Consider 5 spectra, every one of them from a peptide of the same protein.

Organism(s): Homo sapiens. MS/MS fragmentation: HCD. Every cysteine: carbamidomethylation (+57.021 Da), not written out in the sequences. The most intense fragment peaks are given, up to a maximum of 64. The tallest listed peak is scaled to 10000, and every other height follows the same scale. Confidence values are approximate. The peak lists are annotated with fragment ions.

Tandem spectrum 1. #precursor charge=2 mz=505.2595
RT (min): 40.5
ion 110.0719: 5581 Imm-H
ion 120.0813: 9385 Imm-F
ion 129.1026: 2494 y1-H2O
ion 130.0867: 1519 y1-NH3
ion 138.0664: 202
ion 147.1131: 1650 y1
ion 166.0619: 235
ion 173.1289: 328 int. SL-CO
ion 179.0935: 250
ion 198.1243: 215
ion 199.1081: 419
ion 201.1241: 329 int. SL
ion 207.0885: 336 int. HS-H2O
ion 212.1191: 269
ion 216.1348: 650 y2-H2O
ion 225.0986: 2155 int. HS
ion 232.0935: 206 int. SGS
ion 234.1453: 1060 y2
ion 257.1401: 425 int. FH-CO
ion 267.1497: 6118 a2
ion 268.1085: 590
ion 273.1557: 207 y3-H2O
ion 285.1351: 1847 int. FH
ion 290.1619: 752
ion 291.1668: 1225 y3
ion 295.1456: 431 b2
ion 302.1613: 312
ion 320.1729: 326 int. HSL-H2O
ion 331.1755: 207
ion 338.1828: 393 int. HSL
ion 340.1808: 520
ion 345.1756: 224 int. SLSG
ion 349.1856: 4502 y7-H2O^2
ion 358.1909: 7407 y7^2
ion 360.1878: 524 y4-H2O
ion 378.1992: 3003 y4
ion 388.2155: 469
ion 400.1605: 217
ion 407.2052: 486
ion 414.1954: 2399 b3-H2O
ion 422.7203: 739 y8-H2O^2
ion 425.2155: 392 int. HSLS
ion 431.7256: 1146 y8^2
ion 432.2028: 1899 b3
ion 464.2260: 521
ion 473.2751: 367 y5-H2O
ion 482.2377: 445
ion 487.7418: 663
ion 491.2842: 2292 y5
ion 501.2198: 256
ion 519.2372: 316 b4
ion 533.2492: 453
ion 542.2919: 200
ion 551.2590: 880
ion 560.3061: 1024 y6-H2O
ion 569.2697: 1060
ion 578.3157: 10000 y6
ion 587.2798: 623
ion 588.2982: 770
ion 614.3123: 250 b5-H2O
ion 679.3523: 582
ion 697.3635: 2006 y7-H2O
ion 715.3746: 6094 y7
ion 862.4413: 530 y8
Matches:
1. FFHSLSGSK	confident

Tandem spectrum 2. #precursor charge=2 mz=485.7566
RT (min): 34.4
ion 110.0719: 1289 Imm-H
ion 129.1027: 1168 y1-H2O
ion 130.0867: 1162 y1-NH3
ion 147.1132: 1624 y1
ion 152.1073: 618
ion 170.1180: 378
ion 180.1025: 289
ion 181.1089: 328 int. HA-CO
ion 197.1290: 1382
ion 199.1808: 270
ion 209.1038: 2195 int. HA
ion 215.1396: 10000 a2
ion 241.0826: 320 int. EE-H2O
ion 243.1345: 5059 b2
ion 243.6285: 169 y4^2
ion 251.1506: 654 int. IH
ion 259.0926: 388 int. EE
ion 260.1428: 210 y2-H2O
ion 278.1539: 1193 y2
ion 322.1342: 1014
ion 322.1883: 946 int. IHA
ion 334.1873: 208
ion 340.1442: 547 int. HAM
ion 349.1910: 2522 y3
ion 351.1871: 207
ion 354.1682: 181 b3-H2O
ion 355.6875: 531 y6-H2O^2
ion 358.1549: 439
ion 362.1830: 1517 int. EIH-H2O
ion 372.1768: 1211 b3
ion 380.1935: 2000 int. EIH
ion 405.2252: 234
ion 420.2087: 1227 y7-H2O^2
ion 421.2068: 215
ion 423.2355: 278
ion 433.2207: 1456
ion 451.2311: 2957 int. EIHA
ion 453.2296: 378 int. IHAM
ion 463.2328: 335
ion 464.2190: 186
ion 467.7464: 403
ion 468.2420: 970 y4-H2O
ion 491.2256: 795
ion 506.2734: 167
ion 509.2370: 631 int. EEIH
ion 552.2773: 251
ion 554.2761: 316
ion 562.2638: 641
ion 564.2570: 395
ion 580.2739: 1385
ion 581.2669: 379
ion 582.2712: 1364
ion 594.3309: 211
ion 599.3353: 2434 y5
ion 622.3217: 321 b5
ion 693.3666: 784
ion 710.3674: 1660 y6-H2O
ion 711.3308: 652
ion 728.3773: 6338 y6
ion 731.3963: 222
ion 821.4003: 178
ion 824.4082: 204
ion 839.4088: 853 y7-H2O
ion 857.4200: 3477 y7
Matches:
1. LEEIHAMK	confident

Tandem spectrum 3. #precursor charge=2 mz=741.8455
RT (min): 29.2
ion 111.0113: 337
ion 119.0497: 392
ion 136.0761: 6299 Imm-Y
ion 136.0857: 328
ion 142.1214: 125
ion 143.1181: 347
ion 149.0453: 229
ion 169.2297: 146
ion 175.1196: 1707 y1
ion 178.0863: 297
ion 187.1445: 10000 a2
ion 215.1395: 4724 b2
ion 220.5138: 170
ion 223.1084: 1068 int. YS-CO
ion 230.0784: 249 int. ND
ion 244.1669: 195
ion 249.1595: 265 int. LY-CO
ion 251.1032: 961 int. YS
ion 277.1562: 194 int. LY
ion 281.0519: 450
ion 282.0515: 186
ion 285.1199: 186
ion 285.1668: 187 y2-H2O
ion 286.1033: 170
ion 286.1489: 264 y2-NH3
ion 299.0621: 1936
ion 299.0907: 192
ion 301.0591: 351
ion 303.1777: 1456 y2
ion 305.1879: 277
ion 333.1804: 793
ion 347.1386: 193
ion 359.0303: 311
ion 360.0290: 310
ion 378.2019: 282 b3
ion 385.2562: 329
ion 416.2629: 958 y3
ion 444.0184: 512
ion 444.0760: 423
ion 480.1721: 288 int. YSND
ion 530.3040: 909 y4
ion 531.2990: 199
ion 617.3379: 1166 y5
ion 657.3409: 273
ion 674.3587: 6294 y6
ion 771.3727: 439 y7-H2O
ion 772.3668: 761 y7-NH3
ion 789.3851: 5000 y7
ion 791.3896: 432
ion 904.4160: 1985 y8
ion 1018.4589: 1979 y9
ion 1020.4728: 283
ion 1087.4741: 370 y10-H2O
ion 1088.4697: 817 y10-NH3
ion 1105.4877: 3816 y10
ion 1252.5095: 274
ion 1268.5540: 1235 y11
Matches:
1. TLYSNDN[+0.9840]GSNLQR	confident

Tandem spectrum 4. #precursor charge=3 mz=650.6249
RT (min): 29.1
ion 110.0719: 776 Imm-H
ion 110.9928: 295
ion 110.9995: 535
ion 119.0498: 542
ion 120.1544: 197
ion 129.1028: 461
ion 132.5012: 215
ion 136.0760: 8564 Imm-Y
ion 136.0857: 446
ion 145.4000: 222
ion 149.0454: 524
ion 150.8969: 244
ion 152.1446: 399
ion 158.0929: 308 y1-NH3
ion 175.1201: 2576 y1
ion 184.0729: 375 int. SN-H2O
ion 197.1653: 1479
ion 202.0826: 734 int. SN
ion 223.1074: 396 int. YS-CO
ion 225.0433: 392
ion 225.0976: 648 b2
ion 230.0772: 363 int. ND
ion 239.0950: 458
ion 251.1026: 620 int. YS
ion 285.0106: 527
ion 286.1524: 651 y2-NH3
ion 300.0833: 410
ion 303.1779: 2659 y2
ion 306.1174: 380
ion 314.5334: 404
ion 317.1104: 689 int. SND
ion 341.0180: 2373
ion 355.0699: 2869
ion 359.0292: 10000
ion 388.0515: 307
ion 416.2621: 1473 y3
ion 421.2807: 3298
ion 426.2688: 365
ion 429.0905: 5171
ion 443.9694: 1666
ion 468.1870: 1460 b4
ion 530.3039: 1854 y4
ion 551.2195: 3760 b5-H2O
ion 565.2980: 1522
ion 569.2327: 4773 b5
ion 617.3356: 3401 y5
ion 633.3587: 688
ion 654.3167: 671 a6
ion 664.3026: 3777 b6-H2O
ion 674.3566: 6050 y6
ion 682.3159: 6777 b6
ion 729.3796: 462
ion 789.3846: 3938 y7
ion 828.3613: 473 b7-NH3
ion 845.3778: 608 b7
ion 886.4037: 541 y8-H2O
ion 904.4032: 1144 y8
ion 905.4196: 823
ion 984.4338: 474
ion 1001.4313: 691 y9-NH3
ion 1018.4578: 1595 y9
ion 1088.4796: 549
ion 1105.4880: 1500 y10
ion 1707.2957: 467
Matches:
1. HSENTLYSNDN[+0.9840]GSNLQR	confident

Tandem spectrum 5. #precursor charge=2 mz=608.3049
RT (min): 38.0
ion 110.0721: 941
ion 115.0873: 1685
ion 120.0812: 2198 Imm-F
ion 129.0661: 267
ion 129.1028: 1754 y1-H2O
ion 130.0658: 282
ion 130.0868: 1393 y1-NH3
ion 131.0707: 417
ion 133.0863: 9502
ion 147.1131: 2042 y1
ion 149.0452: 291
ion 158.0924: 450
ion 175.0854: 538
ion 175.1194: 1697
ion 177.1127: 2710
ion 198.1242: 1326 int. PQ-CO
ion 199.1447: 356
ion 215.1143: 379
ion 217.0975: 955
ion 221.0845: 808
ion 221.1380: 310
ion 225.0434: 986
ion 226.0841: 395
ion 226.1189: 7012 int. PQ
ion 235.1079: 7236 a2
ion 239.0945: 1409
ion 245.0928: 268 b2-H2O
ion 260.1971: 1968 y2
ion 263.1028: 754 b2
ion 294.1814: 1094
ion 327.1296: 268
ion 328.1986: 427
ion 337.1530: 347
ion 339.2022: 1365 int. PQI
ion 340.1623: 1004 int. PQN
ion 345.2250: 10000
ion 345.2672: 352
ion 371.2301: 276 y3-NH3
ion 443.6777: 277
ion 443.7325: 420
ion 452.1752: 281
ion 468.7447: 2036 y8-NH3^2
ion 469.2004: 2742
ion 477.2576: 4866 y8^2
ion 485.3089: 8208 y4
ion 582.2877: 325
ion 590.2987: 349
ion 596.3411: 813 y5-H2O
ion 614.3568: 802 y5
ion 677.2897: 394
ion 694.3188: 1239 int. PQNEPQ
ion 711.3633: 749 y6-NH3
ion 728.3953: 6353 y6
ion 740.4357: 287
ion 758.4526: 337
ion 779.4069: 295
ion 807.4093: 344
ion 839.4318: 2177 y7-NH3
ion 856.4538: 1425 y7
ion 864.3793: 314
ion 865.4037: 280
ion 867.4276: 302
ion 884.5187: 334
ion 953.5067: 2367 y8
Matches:
1. DFPQNEPQIK	confident

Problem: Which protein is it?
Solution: Serum response factor-binding protein 1 (SRFBP1, Q8NEF9).

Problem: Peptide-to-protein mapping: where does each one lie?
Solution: LEEIHAMK (59-66), HSENTLYSNDNGSNLQR (144-160), TLYSNDNGSNLQR (148-160), FFHSLSGSK (344-352), DFPQNEPQIK (369-378).

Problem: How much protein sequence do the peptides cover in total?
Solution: 44 of 429 residues, which is 10%.